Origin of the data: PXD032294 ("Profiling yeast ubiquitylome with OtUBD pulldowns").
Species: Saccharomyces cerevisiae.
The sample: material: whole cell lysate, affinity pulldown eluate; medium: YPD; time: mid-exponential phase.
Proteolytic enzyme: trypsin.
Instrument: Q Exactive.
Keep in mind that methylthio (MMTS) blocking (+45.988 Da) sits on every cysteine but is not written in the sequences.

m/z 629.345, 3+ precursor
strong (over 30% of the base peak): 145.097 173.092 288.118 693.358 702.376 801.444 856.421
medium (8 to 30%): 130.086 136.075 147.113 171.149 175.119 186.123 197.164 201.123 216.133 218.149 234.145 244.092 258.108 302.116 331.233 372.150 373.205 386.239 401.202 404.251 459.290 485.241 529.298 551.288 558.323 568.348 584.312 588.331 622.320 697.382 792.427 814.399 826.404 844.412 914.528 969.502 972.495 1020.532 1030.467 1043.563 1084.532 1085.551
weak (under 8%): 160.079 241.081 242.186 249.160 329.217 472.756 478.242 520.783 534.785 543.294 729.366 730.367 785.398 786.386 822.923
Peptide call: KLSKEEQELVNEQLAK
Probability correct: 99%
Mods: none | Molecular formula: C81H140N22O29 | Monoisotopic mass: 1885.0157 Da | Explained intensity: 32% | From protein: eIF-2-alpha kinase activator GCN1 (GCN1, P33892) | Position in protein: 787-802 | Organism: Saccharomyces cerevisiae | Order not shown by the fragments: K1-L2, K4-Q7
Ions assigned: y1 147.11 | y2 218.15 | y3 331.23 | y4 459.29 | y5 588.33 | y6 702.38 | y7 801.44 | y8 914.53 | y9 1043.56 | y14++ 822.92 | b2 242.19 | b3 329.22 | b8 972.50 | b9++ 543.29 | y1-NH3 130.09 | y2-NH3 201.12 | b5-H2O 568.35 | b6-H2O 697.38 | b8-NH3++ 478.24 | b9-NH3++ 534.79 | b10-NH3++ 584.31 | internal NEQ 372.15